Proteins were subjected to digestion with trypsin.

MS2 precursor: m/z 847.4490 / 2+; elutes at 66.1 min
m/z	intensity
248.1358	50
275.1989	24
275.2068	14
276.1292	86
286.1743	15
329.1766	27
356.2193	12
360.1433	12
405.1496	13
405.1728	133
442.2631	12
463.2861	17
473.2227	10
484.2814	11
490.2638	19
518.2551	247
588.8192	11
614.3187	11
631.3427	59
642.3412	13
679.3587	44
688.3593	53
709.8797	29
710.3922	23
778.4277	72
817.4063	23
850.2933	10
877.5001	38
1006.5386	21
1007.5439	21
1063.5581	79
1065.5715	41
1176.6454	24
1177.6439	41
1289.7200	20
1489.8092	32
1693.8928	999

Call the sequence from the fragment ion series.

The uncharged mass of the precursor at m/z 847.4490 (2+) is 1692.883 Da.

y series from the C-terminal end, starting value H2O + H+ (19.018):
y2 275.2068: +256.1890 = perhaps K + K
y4 463.2861: +188.0793 = perhaps G + M, or S + T (order unknown)
y6 679.3587: +216.0726 = perhaps D + T, or E + S (order unknown)
y7 778.4277: +99.0690 = V
y8 877.5001: +99.0724 = V
y9 1006.5386: +129.0385 = E
y10 1063.5581: +57.0195 = G
y11 1176.6454: +113.0873 = L/I
y12 1289.7200: +113.0746 = L/I
y14 1489.8092: +200.0892 = perhaps A + E (order unknown)
Gap from the last y ion to MH+: 204.08 = F with the terminal +57.02

Beginning at a proton (1.007), read the b ions from the N-terminus:
b2 276.1292: +275.1219 = perhaps F + Q, or K + M(+15.99) (order unknown)
b3 405.1728: +129.0436 = E
b4 518.2551: +113.0823 = L/I
b5 631.3427: +113.0876 = L/I
b6 688.3593: +57.0166 = G
b7 817.4063: +129.0470 = E

The complement of y 1489.8092 lies 71.04 from b 276.1292: A

Together the steps give (+57.02)-FAELLGEVV<216.0726><188.0793><256.1890>, with each open stretch written as its mass. L is written for L/I.

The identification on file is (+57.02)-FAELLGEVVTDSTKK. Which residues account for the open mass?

- TD: calculated 216.075, observed 216.0726
- ST: calculated 188.080, observed 188.0793
- KK: calculated 256.190, observed 256.1890
Whole peptide: calculated 1692.893 Da, measured 1692.883.

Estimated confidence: 0.90
Fragment annotation: precursor 1693.8928, b4 518.2551, b3 405.1728, b2 276.1292, y10 1063.5581, y7 778.4277, b5 631.3427, b6 688.3593, a2 248.1358, y6 679.3587, y8 877.5001, y14 1489.8092, y13++ 709.8797, y11 1176.6454, b7 817.4063, y9 1006.5386, y9 iso1 1007.5439, y12 1289.7200, a4 490.2638, y4 463.2861, y2 275.2068, internal-ELL 356.2193, y11++ 588.8192